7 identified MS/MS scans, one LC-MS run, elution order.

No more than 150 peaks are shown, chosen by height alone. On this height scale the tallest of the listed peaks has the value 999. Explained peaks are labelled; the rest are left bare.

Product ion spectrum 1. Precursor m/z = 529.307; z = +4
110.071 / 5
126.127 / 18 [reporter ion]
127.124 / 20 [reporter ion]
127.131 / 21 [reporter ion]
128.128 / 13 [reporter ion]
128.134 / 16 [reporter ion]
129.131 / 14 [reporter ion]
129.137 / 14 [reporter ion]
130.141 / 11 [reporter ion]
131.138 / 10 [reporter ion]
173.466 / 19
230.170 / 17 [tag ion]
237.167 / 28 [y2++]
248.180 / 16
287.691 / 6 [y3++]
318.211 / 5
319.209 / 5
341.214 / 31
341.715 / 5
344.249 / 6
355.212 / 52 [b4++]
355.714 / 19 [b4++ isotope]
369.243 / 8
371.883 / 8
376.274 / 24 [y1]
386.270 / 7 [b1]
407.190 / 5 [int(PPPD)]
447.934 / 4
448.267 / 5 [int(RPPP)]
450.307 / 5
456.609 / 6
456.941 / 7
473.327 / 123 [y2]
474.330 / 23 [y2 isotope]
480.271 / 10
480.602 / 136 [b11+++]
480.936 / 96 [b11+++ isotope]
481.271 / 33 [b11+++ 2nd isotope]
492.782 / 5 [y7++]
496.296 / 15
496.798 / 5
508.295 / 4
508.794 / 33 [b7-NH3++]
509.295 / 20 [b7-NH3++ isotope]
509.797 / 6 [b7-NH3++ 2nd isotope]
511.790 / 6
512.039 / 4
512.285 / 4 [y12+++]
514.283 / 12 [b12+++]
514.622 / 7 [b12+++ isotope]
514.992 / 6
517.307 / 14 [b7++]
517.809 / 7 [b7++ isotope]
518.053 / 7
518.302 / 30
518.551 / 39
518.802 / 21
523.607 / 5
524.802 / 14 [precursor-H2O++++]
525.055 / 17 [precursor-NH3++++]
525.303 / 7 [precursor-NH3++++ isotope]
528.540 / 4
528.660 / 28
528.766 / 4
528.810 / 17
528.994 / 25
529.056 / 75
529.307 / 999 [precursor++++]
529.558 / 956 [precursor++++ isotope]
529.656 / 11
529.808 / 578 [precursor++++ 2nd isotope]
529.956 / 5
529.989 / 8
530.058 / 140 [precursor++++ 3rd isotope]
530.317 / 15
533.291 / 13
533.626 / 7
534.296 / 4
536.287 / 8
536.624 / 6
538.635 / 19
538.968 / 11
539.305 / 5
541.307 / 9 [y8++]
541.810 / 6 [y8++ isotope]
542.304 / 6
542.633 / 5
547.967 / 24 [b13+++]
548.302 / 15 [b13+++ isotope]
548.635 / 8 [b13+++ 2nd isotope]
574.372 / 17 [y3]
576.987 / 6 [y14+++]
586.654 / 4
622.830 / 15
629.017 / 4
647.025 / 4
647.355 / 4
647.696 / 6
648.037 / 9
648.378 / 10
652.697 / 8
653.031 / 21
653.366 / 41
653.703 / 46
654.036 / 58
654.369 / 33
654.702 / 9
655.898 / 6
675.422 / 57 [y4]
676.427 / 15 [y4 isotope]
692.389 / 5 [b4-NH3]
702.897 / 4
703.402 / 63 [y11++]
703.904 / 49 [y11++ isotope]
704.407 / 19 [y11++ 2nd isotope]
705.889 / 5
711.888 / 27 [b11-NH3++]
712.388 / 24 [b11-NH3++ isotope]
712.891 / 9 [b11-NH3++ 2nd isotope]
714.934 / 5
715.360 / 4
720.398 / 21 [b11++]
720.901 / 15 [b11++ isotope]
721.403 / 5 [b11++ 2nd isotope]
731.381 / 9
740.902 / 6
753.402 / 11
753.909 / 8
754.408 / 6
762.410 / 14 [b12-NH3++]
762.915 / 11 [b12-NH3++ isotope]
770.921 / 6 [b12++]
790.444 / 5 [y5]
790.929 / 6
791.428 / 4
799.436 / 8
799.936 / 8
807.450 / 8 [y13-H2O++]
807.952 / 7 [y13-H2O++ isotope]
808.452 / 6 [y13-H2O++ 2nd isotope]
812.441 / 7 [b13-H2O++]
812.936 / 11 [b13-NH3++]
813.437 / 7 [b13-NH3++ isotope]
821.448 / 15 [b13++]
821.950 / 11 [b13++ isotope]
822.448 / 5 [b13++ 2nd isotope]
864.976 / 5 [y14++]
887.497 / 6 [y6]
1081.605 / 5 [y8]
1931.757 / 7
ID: (+229.16)-RPPEPARPPPDTTPK(+229.16) (confidence 99%)
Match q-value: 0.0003 | Taxon: Chaetomium thermophilum | Observed mass: 2113.199 Da | Residues whose order the peaks leave open: P5-R7

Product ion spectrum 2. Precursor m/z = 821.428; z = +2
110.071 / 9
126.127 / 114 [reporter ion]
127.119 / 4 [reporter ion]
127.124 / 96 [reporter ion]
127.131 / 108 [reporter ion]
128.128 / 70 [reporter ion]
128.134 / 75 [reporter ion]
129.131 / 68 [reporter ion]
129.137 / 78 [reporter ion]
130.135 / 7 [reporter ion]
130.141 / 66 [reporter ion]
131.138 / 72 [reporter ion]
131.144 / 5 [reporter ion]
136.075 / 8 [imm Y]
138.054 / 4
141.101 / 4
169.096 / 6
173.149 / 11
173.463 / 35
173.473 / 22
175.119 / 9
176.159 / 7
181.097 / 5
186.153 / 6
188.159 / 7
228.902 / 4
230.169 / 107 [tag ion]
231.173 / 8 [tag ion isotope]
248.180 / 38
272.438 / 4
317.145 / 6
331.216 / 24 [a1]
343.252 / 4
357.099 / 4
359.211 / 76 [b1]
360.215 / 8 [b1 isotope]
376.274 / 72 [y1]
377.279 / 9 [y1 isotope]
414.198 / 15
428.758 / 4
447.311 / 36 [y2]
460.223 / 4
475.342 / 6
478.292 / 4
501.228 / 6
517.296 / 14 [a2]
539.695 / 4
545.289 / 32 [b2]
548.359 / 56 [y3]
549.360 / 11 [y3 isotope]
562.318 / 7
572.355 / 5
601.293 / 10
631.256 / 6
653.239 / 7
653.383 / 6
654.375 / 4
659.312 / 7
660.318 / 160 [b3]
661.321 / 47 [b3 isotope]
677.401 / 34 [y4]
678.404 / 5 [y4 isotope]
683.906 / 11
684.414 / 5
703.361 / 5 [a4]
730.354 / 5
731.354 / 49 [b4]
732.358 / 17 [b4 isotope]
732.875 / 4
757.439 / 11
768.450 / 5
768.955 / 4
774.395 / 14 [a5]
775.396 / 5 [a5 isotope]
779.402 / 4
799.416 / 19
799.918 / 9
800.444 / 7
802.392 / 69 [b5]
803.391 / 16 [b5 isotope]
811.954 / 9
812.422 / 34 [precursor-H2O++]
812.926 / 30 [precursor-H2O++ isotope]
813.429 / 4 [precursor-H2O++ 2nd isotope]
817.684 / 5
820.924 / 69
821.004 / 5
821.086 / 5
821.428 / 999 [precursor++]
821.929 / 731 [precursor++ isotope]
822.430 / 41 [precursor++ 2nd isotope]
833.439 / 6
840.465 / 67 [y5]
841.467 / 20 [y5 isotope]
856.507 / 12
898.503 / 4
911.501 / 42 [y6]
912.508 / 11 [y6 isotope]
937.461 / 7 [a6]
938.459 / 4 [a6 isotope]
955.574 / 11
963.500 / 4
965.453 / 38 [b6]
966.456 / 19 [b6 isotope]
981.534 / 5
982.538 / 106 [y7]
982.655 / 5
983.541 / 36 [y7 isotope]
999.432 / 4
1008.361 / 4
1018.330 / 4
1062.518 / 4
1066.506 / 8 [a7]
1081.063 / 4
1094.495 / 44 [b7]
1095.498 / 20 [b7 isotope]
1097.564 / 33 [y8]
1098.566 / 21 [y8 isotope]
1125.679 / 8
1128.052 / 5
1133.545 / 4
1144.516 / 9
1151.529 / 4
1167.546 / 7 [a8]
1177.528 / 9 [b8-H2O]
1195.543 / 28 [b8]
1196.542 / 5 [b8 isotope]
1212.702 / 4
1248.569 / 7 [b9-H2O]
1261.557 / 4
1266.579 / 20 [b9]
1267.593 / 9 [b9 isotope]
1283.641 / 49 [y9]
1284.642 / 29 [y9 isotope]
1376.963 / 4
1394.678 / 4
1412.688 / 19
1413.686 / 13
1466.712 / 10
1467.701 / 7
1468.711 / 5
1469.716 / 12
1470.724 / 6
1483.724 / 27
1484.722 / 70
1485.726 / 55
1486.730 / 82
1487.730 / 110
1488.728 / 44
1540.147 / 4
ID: (+229.16)-EWDAAYETAK(+229.16) (confidence 99%)
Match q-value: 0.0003 | Taxon: Chaetomium thermophilum | Observed mass: 1640.841 Da | Residues whose order the peaks leave open: none

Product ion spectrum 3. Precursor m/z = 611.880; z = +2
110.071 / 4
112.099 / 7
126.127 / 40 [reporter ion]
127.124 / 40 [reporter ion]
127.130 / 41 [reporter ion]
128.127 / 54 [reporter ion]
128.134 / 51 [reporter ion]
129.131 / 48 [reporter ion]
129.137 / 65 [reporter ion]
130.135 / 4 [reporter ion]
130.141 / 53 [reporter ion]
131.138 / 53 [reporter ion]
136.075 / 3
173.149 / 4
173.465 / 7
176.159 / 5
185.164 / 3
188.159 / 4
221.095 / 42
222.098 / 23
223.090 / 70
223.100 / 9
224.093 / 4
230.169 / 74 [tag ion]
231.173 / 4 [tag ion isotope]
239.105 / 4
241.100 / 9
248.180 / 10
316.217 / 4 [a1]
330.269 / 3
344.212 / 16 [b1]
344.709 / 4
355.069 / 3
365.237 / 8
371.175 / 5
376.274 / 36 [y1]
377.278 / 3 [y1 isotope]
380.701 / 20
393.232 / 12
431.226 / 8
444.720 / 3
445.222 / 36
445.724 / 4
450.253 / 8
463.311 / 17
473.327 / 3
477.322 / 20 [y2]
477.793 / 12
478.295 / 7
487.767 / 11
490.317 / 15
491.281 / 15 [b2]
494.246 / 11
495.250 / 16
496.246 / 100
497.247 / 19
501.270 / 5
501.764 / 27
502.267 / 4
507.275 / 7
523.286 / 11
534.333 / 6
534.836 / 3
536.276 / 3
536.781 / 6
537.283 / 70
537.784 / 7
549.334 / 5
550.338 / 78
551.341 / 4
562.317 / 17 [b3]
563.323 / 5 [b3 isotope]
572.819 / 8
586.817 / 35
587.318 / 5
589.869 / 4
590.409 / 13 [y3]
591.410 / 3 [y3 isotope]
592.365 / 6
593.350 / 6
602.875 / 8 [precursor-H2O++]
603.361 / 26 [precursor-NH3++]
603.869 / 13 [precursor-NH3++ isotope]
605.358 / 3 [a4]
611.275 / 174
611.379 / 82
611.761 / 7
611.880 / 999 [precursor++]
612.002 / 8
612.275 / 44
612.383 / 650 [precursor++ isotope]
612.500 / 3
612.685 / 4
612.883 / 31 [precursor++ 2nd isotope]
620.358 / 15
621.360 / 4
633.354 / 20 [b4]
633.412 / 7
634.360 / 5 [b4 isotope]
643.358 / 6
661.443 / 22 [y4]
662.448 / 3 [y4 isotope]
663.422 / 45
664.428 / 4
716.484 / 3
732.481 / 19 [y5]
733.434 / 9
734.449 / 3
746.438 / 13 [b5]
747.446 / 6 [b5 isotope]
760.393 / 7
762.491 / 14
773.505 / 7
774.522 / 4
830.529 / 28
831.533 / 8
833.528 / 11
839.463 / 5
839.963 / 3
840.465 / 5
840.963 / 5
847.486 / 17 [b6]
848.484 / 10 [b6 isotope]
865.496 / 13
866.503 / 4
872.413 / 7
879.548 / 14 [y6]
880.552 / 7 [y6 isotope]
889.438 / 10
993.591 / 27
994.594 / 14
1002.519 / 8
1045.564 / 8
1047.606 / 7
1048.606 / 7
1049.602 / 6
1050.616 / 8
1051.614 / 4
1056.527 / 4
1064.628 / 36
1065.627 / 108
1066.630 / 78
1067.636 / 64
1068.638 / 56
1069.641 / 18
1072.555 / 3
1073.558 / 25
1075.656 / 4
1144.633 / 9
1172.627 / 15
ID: (+229.16)-NFAALTK(+229.16) (confidence 99%)
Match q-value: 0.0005 | Taxon: Chaetomium thermophilum | Observed mass: 1221.745 Da | Residues whose order the peaks leave open: none

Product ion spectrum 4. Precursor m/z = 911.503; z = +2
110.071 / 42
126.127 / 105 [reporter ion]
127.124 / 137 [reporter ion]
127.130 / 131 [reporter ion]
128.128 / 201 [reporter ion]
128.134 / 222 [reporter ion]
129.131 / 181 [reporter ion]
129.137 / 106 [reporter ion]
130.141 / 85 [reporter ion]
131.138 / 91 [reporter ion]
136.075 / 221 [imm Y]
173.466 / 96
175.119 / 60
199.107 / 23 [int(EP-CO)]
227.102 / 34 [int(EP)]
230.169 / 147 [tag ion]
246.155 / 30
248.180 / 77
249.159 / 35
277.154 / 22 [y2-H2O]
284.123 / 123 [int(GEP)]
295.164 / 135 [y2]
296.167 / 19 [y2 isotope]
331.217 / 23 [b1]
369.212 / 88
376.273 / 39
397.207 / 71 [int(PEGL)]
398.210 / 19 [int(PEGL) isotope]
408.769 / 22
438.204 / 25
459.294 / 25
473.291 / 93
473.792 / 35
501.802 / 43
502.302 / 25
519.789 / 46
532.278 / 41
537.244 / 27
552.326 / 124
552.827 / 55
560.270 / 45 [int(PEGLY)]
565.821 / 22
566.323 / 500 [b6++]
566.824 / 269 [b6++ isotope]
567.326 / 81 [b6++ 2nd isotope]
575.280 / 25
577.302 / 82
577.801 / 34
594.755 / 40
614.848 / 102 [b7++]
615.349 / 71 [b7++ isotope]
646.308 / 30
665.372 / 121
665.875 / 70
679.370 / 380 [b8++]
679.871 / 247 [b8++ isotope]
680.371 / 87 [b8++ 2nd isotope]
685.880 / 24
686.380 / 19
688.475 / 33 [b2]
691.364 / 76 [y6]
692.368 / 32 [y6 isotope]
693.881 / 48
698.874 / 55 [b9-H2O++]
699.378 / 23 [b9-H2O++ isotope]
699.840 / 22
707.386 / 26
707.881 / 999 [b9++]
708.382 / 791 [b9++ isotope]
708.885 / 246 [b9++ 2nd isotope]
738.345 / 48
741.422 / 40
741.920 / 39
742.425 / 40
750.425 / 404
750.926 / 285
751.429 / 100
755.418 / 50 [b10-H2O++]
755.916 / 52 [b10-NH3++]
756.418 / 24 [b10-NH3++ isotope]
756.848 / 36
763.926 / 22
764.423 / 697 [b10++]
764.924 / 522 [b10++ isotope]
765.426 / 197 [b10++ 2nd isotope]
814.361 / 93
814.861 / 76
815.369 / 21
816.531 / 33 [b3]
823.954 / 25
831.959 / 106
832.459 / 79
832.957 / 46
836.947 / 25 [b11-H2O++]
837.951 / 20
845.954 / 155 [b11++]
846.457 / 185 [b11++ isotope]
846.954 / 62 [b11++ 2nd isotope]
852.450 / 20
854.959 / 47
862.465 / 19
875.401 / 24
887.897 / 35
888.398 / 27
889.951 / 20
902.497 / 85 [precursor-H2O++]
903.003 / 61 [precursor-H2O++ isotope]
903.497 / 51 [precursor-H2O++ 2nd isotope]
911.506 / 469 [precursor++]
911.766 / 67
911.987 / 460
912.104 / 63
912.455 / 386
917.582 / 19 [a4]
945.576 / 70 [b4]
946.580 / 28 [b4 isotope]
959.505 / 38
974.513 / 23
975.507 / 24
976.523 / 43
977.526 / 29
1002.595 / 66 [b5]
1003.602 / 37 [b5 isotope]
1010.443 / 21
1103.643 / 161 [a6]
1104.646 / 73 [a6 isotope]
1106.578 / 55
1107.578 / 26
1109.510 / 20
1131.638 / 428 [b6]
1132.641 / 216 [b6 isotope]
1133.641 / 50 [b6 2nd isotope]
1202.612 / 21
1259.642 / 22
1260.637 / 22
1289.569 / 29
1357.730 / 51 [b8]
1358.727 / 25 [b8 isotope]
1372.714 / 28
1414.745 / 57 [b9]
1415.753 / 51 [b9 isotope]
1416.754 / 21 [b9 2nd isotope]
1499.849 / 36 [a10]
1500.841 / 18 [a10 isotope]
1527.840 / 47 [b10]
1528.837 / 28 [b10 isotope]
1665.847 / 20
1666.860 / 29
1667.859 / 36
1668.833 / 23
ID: (+229.16)-TK(+229.16)QEGEPEGLYL (confidence 99%)
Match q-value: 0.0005 | Taxon: Chaetomium thermophilum | Observed mass: 1820.991 Da | Residues whose order the peaks leave open: none

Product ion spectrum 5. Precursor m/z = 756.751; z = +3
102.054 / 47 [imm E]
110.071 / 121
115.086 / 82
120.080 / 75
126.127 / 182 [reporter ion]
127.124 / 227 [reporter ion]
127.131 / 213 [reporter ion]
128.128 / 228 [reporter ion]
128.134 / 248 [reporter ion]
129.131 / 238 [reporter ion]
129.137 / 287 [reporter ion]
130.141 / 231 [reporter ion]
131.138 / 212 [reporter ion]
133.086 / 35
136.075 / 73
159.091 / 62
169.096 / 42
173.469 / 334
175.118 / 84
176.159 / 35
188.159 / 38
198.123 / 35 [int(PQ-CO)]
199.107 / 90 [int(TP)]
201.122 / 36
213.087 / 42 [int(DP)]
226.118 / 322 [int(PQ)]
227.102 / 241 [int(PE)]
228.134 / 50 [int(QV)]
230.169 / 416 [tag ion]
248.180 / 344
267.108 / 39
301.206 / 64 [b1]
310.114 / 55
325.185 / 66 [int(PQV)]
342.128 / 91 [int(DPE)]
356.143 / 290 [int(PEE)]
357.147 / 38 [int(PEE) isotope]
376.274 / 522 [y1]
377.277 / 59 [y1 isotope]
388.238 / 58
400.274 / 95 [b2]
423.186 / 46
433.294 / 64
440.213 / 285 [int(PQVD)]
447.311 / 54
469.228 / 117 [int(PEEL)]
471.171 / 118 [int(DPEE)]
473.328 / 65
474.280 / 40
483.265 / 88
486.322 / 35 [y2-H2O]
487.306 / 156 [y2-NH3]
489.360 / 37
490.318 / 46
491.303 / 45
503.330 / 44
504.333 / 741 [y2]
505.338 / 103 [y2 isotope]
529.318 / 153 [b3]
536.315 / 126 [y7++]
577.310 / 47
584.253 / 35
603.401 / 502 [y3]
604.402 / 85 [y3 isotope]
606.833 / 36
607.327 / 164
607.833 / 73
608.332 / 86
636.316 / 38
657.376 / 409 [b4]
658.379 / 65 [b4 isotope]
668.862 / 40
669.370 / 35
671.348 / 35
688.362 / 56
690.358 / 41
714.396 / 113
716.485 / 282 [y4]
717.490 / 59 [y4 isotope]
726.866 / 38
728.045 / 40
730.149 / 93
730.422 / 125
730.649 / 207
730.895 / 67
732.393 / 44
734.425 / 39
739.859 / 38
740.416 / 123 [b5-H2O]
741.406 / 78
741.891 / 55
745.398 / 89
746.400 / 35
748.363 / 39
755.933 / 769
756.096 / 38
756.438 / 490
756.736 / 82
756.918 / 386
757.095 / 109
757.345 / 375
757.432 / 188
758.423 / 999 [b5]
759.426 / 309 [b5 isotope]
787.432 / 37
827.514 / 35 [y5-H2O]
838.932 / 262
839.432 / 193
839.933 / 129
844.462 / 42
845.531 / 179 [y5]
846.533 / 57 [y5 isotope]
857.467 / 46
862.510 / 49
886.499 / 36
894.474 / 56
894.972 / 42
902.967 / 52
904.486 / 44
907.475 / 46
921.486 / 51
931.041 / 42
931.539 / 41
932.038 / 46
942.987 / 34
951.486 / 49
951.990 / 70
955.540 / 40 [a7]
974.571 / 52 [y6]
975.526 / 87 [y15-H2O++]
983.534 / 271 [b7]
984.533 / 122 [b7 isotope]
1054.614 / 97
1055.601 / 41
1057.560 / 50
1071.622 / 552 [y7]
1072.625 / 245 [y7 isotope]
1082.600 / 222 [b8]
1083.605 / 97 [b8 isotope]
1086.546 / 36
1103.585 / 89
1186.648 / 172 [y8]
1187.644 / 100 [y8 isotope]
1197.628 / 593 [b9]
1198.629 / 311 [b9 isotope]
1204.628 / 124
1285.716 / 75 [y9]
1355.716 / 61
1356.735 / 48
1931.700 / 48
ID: (+229.16)-AVEQTPQVDPEELVQK(+229.16) (confidence 99%)
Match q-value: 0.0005 | Taxon: Chaetomium thermophilum | Observed mass: 2267.231 Da | Residues whose order the peaks leave open: P6-Q7

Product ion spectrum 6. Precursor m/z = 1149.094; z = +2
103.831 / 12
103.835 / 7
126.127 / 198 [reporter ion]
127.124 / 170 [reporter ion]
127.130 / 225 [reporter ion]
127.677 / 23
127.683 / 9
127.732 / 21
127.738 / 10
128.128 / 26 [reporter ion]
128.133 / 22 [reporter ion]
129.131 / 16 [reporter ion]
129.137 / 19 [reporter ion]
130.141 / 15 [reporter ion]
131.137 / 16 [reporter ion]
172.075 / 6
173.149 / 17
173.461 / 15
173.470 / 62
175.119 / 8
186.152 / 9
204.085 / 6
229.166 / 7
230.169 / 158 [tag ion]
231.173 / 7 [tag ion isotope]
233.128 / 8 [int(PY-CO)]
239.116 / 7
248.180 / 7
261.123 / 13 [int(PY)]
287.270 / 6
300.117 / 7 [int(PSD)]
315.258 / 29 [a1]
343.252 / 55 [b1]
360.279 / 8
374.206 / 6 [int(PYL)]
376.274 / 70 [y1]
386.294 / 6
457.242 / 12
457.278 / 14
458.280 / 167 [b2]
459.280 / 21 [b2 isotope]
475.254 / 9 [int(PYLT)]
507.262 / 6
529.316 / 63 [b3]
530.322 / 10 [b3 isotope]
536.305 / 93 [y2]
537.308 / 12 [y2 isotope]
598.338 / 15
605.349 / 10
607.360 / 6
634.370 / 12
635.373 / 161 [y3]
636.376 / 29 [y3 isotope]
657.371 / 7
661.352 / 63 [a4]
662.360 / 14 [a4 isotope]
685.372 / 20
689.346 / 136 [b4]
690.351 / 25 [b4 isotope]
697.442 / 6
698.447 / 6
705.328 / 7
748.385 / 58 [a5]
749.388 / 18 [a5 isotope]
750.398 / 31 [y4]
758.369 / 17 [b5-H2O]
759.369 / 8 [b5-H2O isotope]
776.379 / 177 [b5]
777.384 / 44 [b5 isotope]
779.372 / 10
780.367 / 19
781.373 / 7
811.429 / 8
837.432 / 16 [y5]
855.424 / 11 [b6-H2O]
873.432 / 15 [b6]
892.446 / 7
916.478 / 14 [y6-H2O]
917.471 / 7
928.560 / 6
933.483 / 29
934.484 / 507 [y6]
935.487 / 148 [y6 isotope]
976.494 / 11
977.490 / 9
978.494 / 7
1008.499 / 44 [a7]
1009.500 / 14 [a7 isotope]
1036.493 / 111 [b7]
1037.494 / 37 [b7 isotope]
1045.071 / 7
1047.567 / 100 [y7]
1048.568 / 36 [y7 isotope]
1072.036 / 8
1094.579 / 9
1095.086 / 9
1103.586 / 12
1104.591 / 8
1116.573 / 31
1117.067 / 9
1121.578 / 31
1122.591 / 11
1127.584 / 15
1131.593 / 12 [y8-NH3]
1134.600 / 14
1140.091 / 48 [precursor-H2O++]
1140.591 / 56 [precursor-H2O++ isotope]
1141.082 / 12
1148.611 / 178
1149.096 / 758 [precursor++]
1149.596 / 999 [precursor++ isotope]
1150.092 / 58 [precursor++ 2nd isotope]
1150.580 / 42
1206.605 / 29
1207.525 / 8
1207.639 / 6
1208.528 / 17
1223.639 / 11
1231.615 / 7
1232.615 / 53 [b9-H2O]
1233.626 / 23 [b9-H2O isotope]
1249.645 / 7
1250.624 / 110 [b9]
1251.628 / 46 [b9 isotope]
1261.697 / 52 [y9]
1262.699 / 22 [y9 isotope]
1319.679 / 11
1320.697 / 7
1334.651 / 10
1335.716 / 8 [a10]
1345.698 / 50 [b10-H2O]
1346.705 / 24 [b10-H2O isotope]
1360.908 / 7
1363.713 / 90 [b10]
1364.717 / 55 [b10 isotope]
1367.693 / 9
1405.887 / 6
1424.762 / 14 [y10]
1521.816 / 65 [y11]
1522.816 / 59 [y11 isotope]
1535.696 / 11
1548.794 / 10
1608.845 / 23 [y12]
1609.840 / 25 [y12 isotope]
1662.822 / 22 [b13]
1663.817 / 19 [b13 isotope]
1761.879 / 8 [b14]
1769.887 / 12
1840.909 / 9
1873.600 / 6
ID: (+229.16)-LDAC(+57.02)SPYLTLPSDVC(+57.02)K(+229.16) (confidence 99%)
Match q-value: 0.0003 | Taxon: Chaetomium thermophilum | Observed mass: 2296.173 Da | Residues whose order the peaks leave open: L8-T9

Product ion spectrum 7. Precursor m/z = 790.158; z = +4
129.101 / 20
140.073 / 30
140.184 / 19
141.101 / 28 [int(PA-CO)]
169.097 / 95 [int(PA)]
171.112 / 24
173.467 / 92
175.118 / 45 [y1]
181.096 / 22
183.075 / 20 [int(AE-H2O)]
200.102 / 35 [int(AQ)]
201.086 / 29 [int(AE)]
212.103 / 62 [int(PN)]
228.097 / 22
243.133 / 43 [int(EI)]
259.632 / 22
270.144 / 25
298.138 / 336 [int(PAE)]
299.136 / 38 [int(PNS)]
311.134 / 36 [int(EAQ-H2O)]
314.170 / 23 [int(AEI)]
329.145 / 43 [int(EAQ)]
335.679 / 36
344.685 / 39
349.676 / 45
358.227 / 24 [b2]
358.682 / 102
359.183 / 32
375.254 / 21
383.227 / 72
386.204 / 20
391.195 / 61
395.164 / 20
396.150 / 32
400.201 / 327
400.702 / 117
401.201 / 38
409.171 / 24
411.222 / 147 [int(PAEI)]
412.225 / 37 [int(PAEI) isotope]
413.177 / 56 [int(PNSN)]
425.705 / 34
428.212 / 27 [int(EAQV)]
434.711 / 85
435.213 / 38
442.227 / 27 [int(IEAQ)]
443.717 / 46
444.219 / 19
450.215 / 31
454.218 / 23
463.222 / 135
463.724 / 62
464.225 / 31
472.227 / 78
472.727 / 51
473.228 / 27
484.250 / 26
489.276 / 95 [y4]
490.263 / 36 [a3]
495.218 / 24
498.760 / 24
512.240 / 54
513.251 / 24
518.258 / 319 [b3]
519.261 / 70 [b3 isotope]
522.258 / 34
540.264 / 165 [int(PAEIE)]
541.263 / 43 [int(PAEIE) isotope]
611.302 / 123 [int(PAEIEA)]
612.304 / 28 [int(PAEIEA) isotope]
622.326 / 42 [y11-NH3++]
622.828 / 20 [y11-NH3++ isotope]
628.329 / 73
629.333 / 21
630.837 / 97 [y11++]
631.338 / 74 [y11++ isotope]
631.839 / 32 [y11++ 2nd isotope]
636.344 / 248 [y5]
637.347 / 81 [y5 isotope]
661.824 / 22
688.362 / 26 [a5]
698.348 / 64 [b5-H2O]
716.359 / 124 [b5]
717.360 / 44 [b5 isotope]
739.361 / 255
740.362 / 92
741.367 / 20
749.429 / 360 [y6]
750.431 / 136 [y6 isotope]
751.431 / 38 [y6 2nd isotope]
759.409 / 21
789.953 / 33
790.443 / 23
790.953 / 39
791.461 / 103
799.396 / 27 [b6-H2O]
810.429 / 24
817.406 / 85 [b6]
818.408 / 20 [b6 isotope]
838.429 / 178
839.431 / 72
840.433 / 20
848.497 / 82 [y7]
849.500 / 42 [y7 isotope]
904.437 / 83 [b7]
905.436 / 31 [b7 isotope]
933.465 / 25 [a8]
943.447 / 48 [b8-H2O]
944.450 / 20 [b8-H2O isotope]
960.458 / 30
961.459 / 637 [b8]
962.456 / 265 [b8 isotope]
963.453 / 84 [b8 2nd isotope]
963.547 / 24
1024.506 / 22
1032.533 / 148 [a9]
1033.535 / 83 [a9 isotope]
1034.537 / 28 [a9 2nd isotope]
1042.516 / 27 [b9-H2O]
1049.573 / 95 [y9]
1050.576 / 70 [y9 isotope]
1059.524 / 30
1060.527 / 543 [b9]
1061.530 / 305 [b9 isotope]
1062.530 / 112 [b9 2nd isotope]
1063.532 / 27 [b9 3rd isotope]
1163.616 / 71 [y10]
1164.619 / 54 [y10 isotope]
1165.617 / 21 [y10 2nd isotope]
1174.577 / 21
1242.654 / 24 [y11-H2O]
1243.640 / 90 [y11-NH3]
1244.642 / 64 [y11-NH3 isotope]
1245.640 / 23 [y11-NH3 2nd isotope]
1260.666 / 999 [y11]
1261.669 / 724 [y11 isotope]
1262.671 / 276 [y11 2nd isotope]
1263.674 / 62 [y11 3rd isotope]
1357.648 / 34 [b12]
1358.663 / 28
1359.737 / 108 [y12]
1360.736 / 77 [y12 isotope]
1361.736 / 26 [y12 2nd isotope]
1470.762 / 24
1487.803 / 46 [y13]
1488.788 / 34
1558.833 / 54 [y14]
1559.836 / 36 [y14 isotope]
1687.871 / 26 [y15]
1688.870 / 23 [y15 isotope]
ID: (+229.16)-GAC(+57.02)PTTSGVPAEIEAQVPNSNVIFSNIR (confidence 99%)
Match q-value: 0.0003 | Taxon: Chaetomium thermophilum | Observed mass: 3156.603 Da | Residues whose order the peaks leave open: G1-A2, P4-T5, P10-E12, S20-N21, S25-I27

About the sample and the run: Sample origin: Thermochaetoides thermophila. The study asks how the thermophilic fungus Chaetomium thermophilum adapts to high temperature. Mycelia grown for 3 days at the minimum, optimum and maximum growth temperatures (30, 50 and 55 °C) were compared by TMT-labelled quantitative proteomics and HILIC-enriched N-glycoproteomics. Recorded for this sample: strain: CGMCC 3.17990; material: mycelium; medium: CCM medium; time: 3 days growth; temperature: 30, 50 and 55 °C mixed in one TMT set; fraction: 7. Proteins were cut into peptides with trypsin. These are HCD spectra acquired on Q Exactive Plus.